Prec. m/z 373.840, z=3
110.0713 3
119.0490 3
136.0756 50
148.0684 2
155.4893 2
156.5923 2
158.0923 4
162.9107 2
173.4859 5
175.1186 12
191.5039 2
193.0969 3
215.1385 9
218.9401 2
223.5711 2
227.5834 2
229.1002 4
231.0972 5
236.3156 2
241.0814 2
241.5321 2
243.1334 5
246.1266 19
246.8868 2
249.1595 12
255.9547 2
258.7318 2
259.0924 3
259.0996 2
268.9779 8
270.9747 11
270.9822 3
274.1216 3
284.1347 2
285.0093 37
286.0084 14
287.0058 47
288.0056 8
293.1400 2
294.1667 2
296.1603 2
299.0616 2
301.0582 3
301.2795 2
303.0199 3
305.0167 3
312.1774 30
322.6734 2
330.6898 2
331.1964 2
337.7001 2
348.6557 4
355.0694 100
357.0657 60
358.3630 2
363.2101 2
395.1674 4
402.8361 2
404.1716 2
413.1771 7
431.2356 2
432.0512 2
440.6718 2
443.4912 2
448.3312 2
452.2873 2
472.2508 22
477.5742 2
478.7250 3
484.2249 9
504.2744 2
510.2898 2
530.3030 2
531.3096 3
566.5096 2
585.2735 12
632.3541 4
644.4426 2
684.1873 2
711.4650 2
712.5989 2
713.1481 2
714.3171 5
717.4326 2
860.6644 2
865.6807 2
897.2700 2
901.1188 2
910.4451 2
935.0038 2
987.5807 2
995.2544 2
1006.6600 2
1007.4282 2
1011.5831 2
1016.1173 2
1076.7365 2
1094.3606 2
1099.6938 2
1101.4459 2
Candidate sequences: {"YLEETGDHR": "almost certain"}
Modifications: none | Chemical formula: C47H70N14O18 | Calculated monoisotopic mass: 1118.4993 Da | Share of listed intensity explained: 24% | Bond coverage: 6 of 8 | Protein: 60S acidic ribosomal protein P0 (CHLRE_12g520500v5, A8J5Z0) | Location: 69-77 | Neutral mass: 1118.498 Da
Peak identities: {"immonium H": 110.0713, "immonium Y": 136.0756, "y2++": 156.5923, "y1-NH3+": 158.0923, "y1+": 175.1186, "a2+": 249.1595, "y5-H2O++": 284.1347, "y5++": 293.1400, "y2-H2O+": 294.1667, "y2+": 312.1774, "y6-H2O++": 348.6557, "y7-H2O++": 413.1771, "y8++": 478.7250, "y4+": 484.2249, "y5+": 585.2735, "y6+": 714.3171}

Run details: Sample origin: Chlamydomonas reinhardtii. The proteins had been digested by trypsin. Data acquired on Orbitrap Fusion.